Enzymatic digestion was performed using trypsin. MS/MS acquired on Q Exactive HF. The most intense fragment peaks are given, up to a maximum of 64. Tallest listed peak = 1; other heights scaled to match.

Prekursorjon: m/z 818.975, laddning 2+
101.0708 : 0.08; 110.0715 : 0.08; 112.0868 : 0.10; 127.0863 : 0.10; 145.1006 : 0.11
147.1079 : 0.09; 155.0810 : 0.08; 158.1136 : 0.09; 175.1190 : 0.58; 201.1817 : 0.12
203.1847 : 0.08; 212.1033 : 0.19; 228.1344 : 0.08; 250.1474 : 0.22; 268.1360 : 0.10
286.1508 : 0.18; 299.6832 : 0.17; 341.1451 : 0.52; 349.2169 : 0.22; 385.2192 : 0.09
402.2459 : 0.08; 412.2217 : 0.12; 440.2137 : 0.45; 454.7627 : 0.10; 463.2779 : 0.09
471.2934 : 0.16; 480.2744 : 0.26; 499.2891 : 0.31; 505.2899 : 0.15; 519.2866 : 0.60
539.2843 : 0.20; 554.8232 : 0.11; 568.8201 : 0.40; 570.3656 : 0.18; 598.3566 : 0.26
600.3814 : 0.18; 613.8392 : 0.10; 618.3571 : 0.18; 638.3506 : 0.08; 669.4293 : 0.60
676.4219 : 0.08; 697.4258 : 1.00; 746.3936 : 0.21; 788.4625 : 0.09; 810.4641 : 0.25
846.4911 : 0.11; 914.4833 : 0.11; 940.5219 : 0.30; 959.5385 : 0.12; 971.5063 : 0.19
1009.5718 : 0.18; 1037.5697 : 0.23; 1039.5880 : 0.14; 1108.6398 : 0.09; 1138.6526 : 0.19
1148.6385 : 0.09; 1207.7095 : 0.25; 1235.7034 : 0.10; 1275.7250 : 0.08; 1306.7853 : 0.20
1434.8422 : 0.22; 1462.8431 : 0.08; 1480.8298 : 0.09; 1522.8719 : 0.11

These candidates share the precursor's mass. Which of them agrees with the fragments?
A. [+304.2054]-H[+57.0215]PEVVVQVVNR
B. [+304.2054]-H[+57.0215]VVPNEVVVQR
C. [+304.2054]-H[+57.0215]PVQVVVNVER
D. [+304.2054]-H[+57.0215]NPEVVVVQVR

B, that is, [+304.2054]-H[+57.0215]VVPNEVVVQR. b and y ions with a match: 4 for A, 16 for B, 4 for C and 11 for D.

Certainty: 0.90
Peaks accounted for: [(101.0708, "immonium Q"), (110.0715, "immonium H"), (112.0868, "immonium R-NH3"), (175.1190, "y1"), (212.1033, "internal PN"), (228.1344, "internal VQ"), (286.1508, "y2-NH3"), (341.1451, "internal PNE"), (385.2192, "y3-NH3"), (402.2459, "y3"), (440.2137, "internal VPNE"), (454.7627, "b5^2"), (471.2934, "a1"), (499.2891, "b1"), (519.2866, "b6^2"), (539.2843, "internal PNEVV"), (568.8201, "b7^2"), (570.3656, "a2"), (598.3566, "b2"), (600.3814, "y5"), (618.3571, "b8^2"), (638.3506, "internal PNEVVV"), (669.4293, "a3"), (697.4258, "b3"), (810.4641, "parent-NH3^2"), (940.5219, "y8"), (1009.5718, "a6"), (1037.5697, "b6"), (1039.5880, "y9"), (1138.6526, "y10"), (1207.7095, "a8"), (1235.7034, "b8"), (1434.8422, "a10"), (1462.8431, "b10")]